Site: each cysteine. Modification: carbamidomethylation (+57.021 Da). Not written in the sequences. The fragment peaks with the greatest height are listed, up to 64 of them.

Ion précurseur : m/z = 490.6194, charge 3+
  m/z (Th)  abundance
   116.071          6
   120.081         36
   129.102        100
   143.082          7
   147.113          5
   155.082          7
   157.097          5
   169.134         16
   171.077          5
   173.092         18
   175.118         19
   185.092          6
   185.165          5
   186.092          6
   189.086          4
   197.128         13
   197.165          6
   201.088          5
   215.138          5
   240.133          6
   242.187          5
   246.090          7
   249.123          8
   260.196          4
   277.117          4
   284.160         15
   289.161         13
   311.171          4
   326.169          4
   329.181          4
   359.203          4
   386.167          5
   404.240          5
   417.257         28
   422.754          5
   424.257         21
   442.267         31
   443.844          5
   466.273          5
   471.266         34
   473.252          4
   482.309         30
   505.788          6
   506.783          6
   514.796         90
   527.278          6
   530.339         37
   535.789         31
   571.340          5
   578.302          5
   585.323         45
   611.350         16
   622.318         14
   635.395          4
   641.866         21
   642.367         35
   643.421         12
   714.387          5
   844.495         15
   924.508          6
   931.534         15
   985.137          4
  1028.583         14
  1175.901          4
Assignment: AEKLPSSNLLKNR - confident
Monoisotopic mass: 1468.8362 Da; Intensity explained: 39%; Bonds covered: 10 of 12; Source protein: Starch-binding domain-containing protein 1 (STBD1, O95210); Protein's organism: Homo sapiens; Order taken from the database: A1-E2, S7-N8
Matched peaks: 173.092 -> a(2) | 175.118 -> y(1) | 201.088 -> b(2) | 289.161 -> y(2) | 311.171 -> b(3)-H2O | 329.181 -> b(3) | 386.167 -> int(PSSN) | 417.257 -> y(3) | 422.754 -> y(7)^2 | 424.257 -> b(4)-H2O | 442.267 -> b(4) | 466.273 -> y(8)^2 | 505.788 -> y(9)-H2O^2 | 514.796 -> y(9)^2 | 530.339 -> y(4) | 571.340 -> y(10)^2 | 635.395 -> y(11)^2 | 643.421 -> y(5) | 844.495 -> y(7) | 931.534 -> y(8) | 1028.583 -> y(9)

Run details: The sample derives from Homo sapiens. Spectra were acquired by HCD fragmentation.